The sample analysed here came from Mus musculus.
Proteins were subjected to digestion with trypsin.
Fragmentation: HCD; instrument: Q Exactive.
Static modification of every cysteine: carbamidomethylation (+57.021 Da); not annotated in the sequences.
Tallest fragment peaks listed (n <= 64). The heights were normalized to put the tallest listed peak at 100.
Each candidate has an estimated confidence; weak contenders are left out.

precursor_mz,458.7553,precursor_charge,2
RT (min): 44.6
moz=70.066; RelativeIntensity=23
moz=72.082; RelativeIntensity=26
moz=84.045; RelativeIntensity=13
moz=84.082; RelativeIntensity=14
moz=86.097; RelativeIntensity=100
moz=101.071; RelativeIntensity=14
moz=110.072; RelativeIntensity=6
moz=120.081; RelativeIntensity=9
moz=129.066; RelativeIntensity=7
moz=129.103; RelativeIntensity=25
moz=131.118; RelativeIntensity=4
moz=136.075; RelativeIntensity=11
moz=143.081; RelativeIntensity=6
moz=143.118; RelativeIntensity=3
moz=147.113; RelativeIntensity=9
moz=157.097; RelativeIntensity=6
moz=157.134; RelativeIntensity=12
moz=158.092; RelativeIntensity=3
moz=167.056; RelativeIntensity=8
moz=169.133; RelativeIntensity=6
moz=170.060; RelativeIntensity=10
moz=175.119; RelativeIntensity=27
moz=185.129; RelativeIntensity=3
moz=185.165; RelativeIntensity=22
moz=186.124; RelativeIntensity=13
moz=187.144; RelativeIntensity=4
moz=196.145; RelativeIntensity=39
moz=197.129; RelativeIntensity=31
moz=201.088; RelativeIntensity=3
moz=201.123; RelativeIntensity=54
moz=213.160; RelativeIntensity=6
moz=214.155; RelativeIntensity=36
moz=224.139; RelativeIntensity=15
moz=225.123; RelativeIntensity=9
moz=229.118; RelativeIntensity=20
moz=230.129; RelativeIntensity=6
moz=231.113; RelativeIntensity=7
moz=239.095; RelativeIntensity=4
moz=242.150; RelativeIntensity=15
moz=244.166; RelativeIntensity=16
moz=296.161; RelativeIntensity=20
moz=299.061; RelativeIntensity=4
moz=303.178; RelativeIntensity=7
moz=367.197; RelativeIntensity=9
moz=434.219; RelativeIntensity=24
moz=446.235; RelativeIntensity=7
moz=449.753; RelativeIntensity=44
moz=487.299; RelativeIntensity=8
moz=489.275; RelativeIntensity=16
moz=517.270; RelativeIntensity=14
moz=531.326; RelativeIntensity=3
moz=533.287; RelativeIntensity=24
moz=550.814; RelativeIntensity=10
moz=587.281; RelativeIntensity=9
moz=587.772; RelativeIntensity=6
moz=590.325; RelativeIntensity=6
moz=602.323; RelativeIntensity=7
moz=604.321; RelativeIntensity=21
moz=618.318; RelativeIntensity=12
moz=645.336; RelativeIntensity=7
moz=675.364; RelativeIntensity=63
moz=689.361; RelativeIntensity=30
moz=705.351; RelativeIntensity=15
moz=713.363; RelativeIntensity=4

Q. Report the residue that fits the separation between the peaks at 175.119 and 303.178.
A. The interval measures 128.059 and matches glutamine (Q), residue mass 128.059.

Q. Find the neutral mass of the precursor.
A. Neutral mass: 915.496 Da; formula: (m/z − 1.00728) × 2.

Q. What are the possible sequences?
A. QIAAVMQR (0.99)

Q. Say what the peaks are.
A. 175.12 y_1 | 303.18 y_2 | 434.22 y_3 | 533.29 y_4 | 604.32 y_5 | 675.36 y_6 | 242.15 b_2 | 158.09 y_1-NH3 | 224.14 b_2-H2O | 225.12 b_2-NH3 | 296.16 b_3-NH3 | 367.20 b_4-NH3 | 101.07 a_1 | 214.16 a_2 | 449.75 prec-H2O++ | 143.08 int AA | 157.13 int IA-CO | 185.13 int IA | 72.08 imm(V) | 84.05 imm(Q-NH3) | 86.10 imm(L/I)

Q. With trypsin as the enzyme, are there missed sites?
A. None.